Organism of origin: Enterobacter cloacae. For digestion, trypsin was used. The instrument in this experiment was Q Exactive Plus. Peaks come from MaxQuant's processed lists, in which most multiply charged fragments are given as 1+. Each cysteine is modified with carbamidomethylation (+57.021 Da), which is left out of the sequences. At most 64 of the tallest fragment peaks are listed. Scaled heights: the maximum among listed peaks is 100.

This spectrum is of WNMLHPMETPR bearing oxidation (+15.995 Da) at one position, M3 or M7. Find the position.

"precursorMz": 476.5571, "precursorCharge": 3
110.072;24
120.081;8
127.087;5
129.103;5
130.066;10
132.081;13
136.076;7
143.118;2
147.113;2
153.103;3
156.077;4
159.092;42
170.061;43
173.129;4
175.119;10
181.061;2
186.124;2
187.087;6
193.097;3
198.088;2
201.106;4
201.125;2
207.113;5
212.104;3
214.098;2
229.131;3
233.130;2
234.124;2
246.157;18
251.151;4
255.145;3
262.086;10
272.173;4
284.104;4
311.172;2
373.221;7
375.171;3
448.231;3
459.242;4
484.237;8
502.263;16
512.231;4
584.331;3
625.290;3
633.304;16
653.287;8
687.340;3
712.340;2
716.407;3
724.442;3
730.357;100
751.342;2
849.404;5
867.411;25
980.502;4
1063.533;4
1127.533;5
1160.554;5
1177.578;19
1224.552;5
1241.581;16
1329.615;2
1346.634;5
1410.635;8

y5 at 633.304, y6 at 730.357 and y7 at 867.411 can be explained by M3 but not by M7. Modification site M3, peptide WNM[Oxidation]LHPMETPR.

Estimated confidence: confident
What each peak is: 730.36 y6, 159.09 W immonium, 867.41 y7, 110.07 H immonium, 1177.58 y10-CH4SO, 633.30 y5, 1241.58 y10, 502.26 y4, 175.12 y1, 262.09 internal-NM[Oxidation], 373.22 y3, 1224.55 y10-NH3, 1127.53 y9, 849.40 y7-H2O, 272.17 y2, 1063.53 y9-CH4SO, 284.10 b2-NH3, 251.15 internal-LH, 512.23 internal-NM[Oxidation]LH, 980.50 y8, 375.17 internal-NM[Oxidation]L, 255.15 y2-NH3, 712.34 y6-H2O